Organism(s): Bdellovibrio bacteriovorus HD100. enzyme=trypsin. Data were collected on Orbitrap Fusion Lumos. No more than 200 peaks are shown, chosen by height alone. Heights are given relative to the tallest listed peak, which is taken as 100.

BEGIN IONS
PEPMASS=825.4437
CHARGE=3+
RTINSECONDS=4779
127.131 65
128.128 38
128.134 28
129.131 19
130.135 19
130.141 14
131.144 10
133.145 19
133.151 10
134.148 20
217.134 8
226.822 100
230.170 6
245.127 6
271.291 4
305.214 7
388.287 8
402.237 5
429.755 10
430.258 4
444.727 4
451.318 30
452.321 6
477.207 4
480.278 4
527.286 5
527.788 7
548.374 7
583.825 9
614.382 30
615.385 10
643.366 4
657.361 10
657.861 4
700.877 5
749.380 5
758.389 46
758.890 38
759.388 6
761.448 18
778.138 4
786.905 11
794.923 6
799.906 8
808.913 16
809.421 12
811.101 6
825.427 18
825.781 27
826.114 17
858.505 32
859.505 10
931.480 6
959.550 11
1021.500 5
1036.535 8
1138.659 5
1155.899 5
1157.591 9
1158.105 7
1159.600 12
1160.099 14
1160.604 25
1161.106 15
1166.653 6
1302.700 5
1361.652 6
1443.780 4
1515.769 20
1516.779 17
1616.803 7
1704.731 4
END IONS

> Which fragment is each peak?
[(451.318, "y1 +K[+304.2071]"), (614.382, "y2 +Y"), (761.448, "y3 +F"), (858.505, "y4 +P"), (429.755, "y4^2"), (959.550, "y5 +T"), (480.278, "y5^2"), (402.237, "b4^2"), (527.286, "b6^2 +SY"), (1166.653, "b7 +I"), (583.825, "b7^2"), (657.361, "b8^2 +F"), (700.877, "b9^2 +S"), (1515.769, "b10 +D"), (758.389, "b10^2"), (808.913, "b11^2 +T"), (1036.535, "b6-17"), (749.380, "b10-18^2"), (799.906, "b11-18^2"), (217.134, "internal PF-28"), (245.127, "internal PF"), (305.214, "tag ion"), (127.131, "reporter"), (128.128, "reporter"), (128.134, "reporter"), (129.131, "reporter"), (130.135, "reporter"), (130.141, "reporter"), (131.144, "reporter"), (133.145, "reporter"), (133.151, "reporter"), (134.148, "reporter"), (430.258, "y4^2 M+1"), (452.321, "y1 M+1"), (615.385, "y2 M+1"), (657.861, "b8^2 M+1"), (758.890, "b10^2 M+1"), (759.388, "b10^2 M+2"), (809.421, "b11^2 M+1"), (859.505, "y4 M+1"), (1516.779, "b10 M+1")]

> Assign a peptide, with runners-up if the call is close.
#1 [+304.2071]-NIRDSYIFSDTPFYK[+304.2071]	99%